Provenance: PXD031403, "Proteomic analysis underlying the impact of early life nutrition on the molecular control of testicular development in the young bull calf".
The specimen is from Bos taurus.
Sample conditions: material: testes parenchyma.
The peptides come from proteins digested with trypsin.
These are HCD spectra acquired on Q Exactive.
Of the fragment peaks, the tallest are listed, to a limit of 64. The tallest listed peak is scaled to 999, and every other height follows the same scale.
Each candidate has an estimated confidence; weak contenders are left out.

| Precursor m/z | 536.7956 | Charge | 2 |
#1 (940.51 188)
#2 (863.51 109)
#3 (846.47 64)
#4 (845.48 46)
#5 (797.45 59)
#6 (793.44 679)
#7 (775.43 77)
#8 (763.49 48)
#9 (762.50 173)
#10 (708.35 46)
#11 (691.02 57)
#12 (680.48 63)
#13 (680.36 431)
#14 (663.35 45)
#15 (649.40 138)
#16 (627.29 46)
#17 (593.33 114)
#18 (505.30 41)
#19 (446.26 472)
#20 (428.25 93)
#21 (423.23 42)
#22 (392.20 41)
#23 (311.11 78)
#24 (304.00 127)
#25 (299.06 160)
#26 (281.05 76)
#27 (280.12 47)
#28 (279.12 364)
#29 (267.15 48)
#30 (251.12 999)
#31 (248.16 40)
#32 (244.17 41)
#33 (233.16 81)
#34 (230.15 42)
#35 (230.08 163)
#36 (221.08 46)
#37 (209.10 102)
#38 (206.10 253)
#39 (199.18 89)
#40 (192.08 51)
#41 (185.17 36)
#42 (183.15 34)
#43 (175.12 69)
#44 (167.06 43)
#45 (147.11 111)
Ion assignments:
y1: 175.12
b2: 311.11
y3: 423.23
y7-H2O^2: 446.26
y5: 649.40
y6: 762.50
Sequence: YM(ox)IILFTR
Confidence in the match: 95%
Lower-ranked matches: none
Mods: oxidation on M2; Cleavages seen: 4 of 7; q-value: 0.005; Measured neutral mass: 1071.577 Da; Residues whose order the peaks leave open: Y1-M2, F6-T7
Probably mixed in: MFLSFPTTK (2+, m/z 536.28): y1 147.11, y2 248.16, b2 279.12, b3 392.20, y5 593.33, y6 680.36, y7 793.44, y8 940.51